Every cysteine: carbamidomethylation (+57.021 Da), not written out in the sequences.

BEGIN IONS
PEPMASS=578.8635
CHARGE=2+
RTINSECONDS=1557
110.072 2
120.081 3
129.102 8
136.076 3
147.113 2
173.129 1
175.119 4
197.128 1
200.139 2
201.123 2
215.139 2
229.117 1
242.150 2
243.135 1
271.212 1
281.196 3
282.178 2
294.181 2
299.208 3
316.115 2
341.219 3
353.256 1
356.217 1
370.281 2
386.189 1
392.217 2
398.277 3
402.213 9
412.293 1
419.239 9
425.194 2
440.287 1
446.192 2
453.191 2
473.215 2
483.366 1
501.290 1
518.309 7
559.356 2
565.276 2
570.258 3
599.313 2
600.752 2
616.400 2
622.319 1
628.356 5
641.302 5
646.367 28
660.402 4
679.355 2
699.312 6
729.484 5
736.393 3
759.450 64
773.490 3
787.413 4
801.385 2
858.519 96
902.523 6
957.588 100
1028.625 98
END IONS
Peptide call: KAVVIQVPFR
Assignment confidence: firm, 99%
Close rivals: none in contention
Modifications: none
Chemical formula: C55H93N15O12
Precursor error: -0.3 ppm
Explained intensity: 82%
Bond coverage: 8 of 9
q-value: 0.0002
Matched peaks:
ion	m/z
immonium F	120.08
y1	175.12
internal-VP	197.13
b2	200.14
internal-IQ	242.15
a3	271.21
b3-18	281.20
b3-17	282.18
b3	299.21
internal-VIQ	341.22
a4	370.28
b4	398.28
y3-17	402.21
y3	419.24
internal-VVIQ	440.29
y4	518.31
y5	646.37
y6	759.45
y7	858.52
y8	957.59
y9	1028.63

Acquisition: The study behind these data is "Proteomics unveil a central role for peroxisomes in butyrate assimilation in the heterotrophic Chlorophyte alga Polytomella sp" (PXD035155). Origin (species): Polytomella sp. SAG 198.80. Recorded for this sample: strain: SAG 198.80; material: cells; medium: HBP medium with butyrate (1 gC/L); time: exponential growth phase. The protease here was trypsin. Data acquired on Q Exactive HF.